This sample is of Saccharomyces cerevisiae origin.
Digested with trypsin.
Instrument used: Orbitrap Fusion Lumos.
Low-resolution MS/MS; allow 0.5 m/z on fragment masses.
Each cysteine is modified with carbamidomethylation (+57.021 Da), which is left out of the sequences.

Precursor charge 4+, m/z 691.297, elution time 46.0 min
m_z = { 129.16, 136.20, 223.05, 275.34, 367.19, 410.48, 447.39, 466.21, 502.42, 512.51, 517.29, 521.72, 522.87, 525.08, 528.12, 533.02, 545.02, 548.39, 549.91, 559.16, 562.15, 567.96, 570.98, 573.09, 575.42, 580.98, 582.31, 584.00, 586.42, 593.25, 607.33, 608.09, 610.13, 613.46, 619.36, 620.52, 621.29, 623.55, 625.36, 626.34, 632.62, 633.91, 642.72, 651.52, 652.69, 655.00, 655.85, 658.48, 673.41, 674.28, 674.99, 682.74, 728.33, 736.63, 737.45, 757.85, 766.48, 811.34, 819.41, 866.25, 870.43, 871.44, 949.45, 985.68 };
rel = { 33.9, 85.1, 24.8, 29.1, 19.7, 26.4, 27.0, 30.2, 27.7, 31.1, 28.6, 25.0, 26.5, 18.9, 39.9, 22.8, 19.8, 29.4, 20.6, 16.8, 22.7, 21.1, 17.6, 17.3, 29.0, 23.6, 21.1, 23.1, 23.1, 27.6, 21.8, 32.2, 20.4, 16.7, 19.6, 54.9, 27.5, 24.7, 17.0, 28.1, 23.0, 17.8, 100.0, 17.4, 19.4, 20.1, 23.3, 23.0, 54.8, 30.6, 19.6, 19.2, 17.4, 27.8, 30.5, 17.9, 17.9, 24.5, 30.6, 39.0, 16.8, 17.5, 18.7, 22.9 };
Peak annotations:
imm(Y) 136.20
y6 620.52
y1-18 129.16
y11^2 608.09
b4 466.21
y2 275.34
b8 811.34
y9 985.68
y18^3 651.52
y8 870.43
Proposed sequence: KSSYGSSNNDSYGSNNDDSYGSSNKK
Reliability: firm
Molecular formula: C110H164N34O50
Bond coverage: 7 of 25
Source protein: Stress protein DDR48 (DDR48, P18899)
Protein's organism: Saccharomyces cerevisiae
Order taken from the database: K1-Y4, G5-N8, N9-N15, N16-D17, S19-Y20, G21-N24